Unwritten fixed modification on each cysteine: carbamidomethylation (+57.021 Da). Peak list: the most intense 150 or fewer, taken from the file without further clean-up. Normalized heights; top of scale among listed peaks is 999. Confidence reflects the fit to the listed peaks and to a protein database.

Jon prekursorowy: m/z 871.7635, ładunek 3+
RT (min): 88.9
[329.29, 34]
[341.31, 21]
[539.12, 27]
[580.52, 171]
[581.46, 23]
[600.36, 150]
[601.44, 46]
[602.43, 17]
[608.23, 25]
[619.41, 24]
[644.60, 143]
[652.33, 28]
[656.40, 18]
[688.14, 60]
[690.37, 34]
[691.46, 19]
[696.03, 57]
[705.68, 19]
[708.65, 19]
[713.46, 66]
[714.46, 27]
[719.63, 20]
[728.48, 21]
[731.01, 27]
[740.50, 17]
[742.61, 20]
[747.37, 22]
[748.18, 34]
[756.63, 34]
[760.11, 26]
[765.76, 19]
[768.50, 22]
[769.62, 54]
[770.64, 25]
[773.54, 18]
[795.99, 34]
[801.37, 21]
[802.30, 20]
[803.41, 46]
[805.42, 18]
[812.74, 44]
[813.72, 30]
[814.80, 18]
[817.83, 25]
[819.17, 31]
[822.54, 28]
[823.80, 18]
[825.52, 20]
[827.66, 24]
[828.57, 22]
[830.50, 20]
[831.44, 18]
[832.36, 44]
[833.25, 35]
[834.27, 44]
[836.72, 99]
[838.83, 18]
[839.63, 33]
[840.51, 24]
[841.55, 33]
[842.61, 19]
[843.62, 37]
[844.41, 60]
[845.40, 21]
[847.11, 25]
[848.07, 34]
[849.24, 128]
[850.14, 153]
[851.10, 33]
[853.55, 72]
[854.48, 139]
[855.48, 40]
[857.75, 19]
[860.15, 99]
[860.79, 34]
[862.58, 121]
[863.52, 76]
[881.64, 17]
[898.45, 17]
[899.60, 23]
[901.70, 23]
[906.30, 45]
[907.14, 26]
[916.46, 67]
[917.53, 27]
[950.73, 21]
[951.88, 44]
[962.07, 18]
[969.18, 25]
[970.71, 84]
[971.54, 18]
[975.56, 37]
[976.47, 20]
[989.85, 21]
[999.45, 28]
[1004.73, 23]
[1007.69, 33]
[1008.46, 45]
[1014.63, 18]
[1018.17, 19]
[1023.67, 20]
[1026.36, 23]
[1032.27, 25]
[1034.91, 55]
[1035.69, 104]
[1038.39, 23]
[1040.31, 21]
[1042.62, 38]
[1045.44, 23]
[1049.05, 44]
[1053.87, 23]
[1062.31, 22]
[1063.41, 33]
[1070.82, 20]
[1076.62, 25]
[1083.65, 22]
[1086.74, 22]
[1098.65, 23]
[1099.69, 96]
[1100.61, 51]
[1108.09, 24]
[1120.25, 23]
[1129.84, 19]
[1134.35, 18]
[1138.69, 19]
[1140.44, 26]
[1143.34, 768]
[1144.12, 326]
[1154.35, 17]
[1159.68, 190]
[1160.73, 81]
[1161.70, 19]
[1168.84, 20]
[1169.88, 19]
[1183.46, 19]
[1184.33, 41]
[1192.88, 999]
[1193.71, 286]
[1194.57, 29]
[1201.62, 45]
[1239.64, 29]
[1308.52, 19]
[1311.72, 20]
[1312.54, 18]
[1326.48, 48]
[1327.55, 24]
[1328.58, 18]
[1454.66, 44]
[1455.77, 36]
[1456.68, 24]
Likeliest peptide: TQVSEEEICYSKPSYVIPENLK
Estimated probability: 0.99
Theoretical neutral mass: 2612.2680 Da
Mass error: +0.3 ppm
Matched intensity: 42%
Bond coverage: 13 of 21
Annotated peaks: 600.36 [y5], 713.46 [y6], 975.56 [y8], 1159.68 [y10], 580.52 [y10++], 644.60 [y11++], 849.24 [y14++], 970.71 [y16++], 1099.69 [y18++], 1143.34 [y19++], 1192.88 [y20++], 329.29 [b3], 803.41 [b7], 916.46 [b8], 1076.62 [b9], 1239.64 [b10], 1454.66 [b12], 601.44 [y5 M+1], 714.46 [y6 M+1], 917.53 [b8 M+1], 976.47 [y8 M+1], 1160.73 [y10 M+1], 1455.77 [b12 M+1]

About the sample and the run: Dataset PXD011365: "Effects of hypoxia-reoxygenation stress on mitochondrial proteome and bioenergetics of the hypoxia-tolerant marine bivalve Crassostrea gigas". The material is from Magallana gigas. Cleaved with trypsin. The experiment used CID for fragmentation. Fragment masses are of low resolution, good to about 0.5 m/z.